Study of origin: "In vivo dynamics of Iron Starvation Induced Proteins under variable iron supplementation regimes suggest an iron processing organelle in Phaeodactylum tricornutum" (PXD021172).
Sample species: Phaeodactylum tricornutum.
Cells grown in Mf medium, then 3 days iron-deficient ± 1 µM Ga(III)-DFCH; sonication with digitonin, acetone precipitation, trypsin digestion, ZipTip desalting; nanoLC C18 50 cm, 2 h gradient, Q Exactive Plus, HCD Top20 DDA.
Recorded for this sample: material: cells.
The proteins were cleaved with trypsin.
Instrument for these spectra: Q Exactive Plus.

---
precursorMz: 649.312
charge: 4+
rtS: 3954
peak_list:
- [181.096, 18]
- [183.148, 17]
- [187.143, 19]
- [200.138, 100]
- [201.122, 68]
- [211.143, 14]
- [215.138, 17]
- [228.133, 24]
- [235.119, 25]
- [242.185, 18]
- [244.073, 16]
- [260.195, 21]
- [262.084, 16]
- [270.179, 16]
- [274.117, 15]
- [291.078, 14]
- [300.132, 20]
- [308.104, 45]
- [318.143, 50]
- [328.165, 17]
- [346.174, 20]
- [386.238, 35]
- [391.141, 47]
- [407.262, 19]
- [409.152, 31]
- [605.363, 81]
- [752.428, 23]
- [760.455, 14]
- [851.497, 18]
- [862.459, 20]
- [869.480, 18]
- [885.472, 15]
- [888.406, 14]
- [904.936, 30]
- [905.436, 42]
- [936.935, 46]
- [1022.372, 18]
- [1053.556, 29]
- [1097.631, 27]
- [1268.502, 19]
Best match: TVFC[Carbamidomethyl]TIPHM[Oxidation]DHWSDVFPTFLK [0.90]
Monoisotopic mass: 2593.2134 Da
Intensity explained: 47%
Bonds covered: 9 of 20
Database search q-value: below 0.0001
Neutral mass: 2593.219 Da
Order not shown by the fragments: T1-V2, F3-I6, H8-W12, S13-D14, P17-T18, L20-K21
Peak annotations: 201.12 b2 | 242.19 y2-H2O | 260.20 y2 | 328.17 int. FPT-H2O | 346.17 int. FPT | 391.14 int. FC[Carbamidomethyl]T-H2O | 407.26 y3 | 409.15 int. FC[Carbamidomethyl]T | 605.36 y5 | 752.43 y6 | 851.50 y7 | 888.41 y14²⁺ | 904.94 y15-CH4SO²⁺ | 905.44 y15-CH4SO²⁺ isotope | 936.94 y15²⁺ | 1053.56 y9